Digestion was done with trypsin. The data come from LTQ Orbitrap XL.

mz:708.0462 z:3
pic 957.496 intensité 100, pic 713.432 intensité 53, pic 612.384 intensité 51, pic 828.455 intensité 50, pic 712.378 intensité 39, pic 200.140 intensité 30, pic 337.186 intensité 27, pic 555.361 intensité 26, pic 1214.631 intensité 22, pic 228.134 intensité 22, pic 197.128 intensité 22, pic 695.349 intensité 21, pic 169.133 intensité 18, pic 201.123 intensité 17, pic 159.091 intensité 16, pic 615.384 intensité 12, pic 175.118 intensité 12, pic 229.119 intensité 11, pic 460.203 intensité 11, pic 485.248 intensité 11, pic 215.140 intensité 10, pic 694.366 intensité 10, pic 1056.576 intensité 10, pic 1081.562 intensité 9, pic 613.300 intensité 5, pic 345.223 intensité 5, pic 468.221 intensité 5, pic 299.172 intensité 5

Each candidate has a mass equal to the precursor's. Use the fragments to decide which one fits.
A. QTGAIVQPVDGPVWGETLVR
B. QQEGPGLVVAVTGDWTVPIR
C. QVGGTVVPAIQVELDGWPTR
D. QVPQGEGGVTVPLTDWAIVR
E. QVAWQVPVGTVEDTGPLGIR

Candidate E. The b and y ion matches total 2 for A, 2 for B, 2 for C, 2 for D and 14 for E.

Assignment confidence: 0.99
Assignments:
y1: 175.118
y3: 345.223
y5: 555.361
y6: 612.384
y7: 713.432
y8: 828.455
y9: 957.496
y10: 1056.576
y12: 1214.631
b2: 228.134
b3: 299.172
b4: 485.248
b5: 613.300
b6: 712.378
b4-NH3: 468.221
b6-H2O: 694.366
b6-NH3: 695.349
a2: 200.140
int. VP-CO: 169.133
int. VP: 197.128
int. TV: 201.123
int. VE: 229.119
W immonium: 159.091